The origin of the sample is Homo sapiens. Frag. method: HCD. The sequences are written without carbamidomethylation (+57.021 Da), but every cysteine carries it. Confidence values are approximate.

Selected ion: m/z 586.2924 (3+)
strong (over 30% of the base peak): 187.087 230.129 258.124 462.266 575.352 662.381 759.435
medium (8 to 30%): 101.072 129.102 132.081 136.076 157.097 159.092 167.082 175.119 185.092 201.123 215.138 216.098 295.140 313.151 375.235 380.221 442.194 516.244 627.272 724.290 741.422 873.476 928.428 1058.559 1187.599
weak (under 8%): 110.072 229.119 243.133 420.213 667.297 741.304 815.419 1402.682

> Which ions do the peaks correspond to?
101.072 is imm(Q); 157.097 is int(PS-28); 159.092 is imm(W); 167.082 is int(PS-18); 175.119 is y1; 185.092 is int(PS); 201.123 is int(SL); 216.098 is int(SQ); 230.129 is a2; 258.124 is b2; 295.140 is int(PSQ-18); 313.151 is int(PSQ); 375.235 is y3; 380.221 is y7^2+; 442.194 is int(PSQE); 462.266 is y4; 575.352 is y5; 627.272 is int(PSQEGQ); 662.381 is y6; 741.422 is y7-18; 759.435 is y7; 873.476 is y8; 1058.559 is y10; 1187.599 is y11; 1402.682 is y13

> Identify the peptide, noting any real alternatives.
AWPSQEGQNPSLSSIR
Certainty: very strong, 99%

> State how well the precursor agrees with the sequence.
Using the theoretical m/z of 586.2919, one obtains an error of +0.8 ppm.